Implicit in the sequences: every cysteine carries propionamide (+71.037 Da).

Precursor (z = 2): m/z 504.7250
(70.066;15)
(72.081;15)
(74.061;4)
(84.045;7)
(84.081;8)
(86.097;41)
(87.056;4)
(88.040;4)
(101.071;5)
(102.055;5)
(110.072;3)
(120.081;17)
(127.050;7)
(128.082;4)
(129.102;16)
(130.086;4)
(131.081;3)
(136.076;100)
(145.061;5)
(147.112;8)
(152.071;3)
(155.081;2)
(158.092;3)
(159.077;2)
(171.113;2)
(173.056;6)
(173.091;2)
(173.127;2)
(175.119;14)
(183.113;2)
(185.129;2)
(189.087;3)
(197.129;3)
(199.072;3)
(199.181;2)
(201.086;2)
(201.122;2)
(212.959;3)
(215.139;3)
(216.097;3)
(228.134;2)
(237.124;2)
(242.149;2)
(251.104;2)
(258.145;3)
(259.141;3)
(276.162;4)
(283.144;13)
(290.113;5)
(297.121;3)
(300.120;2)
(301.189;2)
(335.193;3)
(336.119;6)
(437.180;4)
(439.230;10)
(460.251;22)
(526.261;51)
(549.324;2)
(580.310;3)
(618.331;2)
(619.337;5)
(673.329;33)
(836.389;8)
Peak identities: 175.119 y1, 276.162 y2, 439.230 y3, 526.261 y4, 673.329 y5, 836.389 y6, 173.056 b2, 336.119 b3, 158.092 y1-NH3, 259.141 y2-NH3, 145.061 a2, 251.104 internal-SY, 74.061 imm. T, 88.040 imm. D, 120.081 imm. F, 136.076 imm. Y
Peptide: GDYFSYTR, almost certain, 99%
Formula: C46H61N11O15
Monoisotopic mass: 1007.4349 Da
Explained intensity: 51%
Taxon: Bos taurus
Termini: one end was not made by the enzyme
Residues the ladder does not order: G1-D2

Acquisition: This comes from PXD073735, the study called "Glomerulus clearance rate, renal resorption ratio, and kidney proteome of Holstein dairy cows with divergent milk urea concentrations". Species of origin: Bos taurus. Sample details: strain: German Holstein; material: kidney cortex and medulla; medium: total mixed ration, 15% crude protein. The sample was digested using trypsin. Source instrument: Q Exactive HF.